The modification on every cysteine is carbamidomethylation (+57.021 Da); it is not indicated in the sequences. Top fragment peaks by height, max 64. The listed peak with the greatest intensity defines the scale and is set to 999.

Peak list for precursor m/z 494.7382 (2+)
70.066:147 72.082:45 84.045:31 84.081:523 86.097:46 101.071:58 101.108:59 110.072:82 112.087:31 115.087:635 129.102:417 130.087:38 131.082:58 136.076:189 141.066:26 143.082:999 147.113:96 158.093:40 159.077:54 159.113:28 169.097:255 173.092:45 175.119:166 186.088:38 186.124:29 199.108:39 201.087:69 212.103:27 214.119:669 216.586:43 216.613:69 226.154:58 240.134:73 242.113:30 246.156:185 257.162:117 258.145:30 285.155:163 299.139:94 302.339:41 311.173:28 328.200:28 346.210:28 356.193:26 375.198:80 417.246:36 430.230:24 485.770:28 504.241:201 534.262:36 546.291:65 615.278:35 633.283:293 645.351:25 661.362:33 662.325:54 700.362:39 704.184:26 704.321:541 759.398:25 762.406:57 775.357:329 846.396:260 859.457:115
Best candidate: AAAAAEEEAR [confident, 99%]
Elemental formula: C39H65N13O17 | Calculated monoisotopic mass: 987.4621 Da | Precursor mass error: -0.3 ppm | Bonds covered: 8 of 9 | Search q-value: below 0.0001 | Observed mass: 987.462 Da
Fragment ions: 84.045 is Imm-E-H2O, 112.087 is Imm-R-NH3, 115.087 is a(2), 143.082 is b(2), 158.093 is y(1)-NH3, 173.092 is int. AE-CO, 175.119 is y(1), 186.124 is a(3), 201.087 is int. AE, 214.119 is b(3), 246.156 is y(2), 257.162 is a(4), 285.155 is b(4), 328.200 is a(5), 356.193 is b(5), 375.198 is y(3), 504.241 is y(4), 615.278 is y(5)-H2O, 633.283 is y(5), 704.321 is y(6), 775.357 is y(7), 846.396 is y(8)

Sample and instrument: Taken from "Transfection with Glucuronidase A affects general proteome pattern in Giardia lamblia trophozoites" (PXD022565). The origin of the sample is Giardia duodenalis assemblage B. Enzymatic digestion was performed using trypsin. Instrument: Q Exactive HF, HCD.